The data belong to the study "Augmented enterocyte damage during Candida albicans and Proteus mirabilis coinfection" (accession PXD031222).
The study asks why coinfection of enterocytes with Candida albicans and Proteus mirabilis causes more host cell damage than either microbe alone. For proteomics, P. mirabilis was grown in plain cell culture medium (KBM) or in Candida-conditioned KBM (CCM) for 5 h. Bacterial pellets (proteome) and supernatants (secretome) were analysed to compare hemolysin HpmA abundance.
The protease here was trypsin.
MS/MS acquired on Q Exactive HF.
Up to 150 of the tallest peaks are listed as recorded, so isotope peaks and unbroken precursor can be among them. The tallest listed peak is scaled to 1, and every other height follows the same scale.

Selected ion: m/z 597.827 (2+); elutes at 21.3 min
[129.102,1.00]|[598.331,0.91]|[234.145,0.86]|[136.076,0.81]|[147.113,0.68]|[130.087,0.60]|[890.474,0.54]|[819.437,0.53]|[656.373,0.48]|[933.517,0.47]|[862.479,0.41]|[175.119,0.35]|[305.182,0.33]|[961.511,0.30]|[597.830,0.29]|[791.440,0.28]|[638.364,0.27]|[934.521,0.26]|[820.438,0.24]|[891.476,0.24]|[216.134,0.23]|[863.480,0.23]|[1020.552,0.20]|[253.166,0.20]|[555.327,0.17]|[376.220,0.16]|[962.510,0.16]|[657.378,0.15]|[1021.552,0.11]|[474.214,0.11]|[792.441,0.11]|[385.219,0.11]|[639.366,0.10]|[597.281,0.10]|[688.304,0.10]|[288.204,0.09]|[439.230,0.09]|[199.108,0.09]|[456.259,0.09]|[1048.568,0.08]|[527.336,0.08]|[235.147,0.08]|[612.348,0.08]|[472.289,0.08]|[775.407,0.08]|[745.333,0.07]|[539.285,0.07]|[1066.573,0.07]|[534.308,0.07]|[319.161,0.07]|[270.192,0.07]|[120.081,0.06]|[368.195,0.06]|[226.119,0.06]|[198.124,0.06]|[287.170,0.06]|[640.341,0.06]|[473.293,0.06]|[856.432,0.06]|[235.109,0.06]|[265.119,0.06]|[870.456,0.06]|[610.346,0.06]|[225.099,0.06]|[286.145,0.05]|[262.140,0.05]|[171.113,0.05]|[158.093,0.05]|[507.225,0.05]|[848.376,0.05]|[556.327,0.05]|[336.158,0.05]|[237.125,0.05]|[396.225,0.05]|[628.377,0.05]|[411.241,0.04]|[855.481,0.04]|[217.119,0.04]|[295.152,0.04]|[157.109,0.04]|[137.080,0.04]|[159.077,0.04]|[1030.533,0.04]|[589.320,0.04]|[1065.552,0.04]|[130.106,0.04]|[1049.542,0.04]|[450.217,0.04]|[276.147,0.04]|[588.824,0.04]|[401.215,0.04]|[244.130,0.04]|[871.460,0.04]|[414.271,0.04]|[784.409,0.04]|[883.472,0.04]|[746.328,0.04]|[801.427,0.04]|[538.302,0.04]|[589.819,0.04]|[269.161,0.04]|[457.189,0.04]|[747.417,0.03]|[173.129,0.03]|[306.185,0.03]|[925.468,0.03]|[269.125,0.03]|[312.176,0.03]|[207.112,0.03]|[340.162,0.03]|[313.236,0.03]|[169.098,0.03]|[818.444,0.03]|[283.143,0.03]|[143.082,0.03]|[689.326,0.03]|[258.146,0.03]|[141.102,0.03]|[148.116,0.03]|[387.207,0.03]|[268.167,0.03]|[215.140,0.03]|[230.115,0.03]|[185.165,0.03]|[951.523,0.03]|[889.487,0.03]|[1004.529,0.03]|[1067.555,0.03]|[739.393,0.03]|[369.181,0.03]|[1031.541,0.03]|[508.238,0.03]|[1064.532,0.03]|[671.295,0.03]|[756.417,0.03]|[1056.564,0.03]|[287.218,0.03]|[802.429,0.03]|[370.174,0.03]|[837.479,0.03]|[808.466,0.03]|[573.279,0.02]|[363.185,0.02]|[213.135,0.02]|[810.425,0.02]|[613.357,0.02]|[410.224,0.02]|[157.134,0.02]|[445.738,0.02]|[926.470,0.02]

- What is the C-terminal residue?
  Residue: lysine (K).

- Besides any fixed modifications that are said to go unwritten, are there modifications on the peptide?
  The answer is no.

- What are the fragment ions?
  129.102 y1-H2O, 234.145 y2, 136.076 Y immonium, 147.113 y1, 130.087 y1-NH3, 890.474 b8, 819.437 b7, 656.373 b6, 933.517 a9, 862.479 a8, 305.182 y3, 961.511 b9, 597.830 precursor++, 791.440 a7, 638.364 b6-H2O, 934.521 a9 13C, 820.438 b7 13C, 891.476 b8 13C, 216.134 y2-H2O, 863.480 a8 13C, 253.166 b2-NH3, 555.327 b5, 376.220 y4, 962.510 b9 13C, 657.378 b6 13C, 792.441 a7 13C, 385.219 b3, 639.366 b6-H2O 13C, 439.230 b4-NH3, 456.259 b4, 235.147 y2 13C, 539.285 y5, 270.192 b2, 368.195 b3-NH3, 287.170 y3-H2O, 235.109 internal YA, 265.119 internal TY, 171.113 internal AV, 556.327 b5 13C, 336.158 internal TYA, 237.125 internal TY-CO, 628.377 a6, 217.119 y2-NH3, 137.080 Y immonium 13C, 159.077 internal AS, 1030.533 b10-H2O, 589.320 precursor-NH3++, 130.106 y1-H2O 13C, 588.824 precursor-H2O++, 401.215 b7-H2O++, 801.427 b7-H2O, 538.302 b5-NH3, 589.819 precursor-NH3++ 13C, 269.161 b5-H2O++, 306.185 y3 13C, 925.468 y9, 207.112 internal YA-CO, 143.082 internal AA, 148.116 y1 13C, 230.115 internal AAS, 739.393 y7, 1031.541 b10-H2O 13C, 1064.532 y10-NH3, 802.429 b7-H2O 13C, 410.224 b7++, 445.738 b8++, 926.470 y9 13C

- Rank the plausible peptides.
  IRDAVTYAASK
Probability: 0.99

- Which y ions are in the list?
  y1, y2, y3, y4, y5, y7 and y9.

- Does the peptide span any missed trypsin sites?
  1, on the C-terminal side of R2.

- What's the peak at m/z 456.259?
  Identity of m/z 456.259: b4 - the first 4 residues (IRDA), charge 1+.

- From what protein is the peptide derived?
  Pyridoxine 5'-phosphate synthase (pdxJ, B4F044, Proteus mirabilis), residues 175 to 185.